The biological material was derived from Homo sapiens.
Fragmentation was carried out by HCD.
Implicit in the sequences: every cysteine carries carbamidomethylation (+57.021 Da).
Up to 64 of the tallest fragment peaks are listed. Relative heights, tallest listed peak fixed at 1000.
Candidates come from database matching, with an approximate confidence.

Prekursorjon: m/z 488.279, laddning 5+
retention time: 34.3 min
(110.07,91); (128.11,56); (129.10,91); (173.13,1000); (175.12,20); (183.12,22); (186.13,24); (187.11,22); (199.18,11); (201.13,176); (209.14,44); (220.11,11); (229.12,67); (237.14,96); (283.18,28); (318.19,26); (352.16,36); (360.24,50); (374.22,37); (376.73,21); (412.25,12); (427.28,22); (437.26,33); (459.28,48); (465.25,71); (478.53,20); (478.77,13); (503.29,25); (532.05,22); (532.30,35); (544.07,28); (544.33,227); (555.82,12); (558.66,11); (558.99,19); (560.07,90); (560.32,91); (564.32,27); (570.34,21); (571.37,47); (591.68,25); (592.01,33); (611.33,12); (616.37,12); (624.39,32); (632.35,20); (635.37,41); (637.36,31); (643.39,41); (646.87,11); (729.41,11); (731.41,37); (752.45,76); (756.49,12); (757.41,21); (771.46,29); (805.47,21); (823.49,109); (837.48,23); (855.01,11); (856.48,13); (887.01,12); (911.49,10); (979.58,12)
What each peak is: 360.24 [y3 +GRK], 635.37 [y5 +M(+15.99)K], 318.19 [y5 2+], 459.28 [y8 2+ +PGK], 837.48 [y16 2+], 558.66 [y16 3+], 887.01 [y17 2+ +V], 591.68 [y17 3+], 637.36 [y18 3+ +H], 201.13 [b2 +SI], 129.10 [y1-H2O], 571.37 [y5-CH4SO], 756.49 [y7-CH4SO], 427.28 [y8-CH4SO 2+], 805.47 [y16-CH4SO 2+], 855.01 [y17-CH4SO 2+], 183.12 [b2-H2O], 173.13 [a2], 186.13 [internal GK], 187.11 [internal SV], 209.14 [internal VH-CO], 229.12 [internal LD], 237.14 [internal VH], 283.18 [internal PGK], 352.16 [internal DVH], 465.25 [internal LDVH], 110.07 [imm. H], 558.99 [y16 3+ 13C], 592.01 [y17 3+ 13C]
Putative IDs: {"SILDVHVNVGGRSSVPGKM(+15.99)KGRK": 0.90}
Modifications: oxidation on M19 | Calculated mass: 2436.3383 Da | Bond coverage: 7 of 22 | Species: Homo sapiens | Measured neutral mass: 2436.359 Da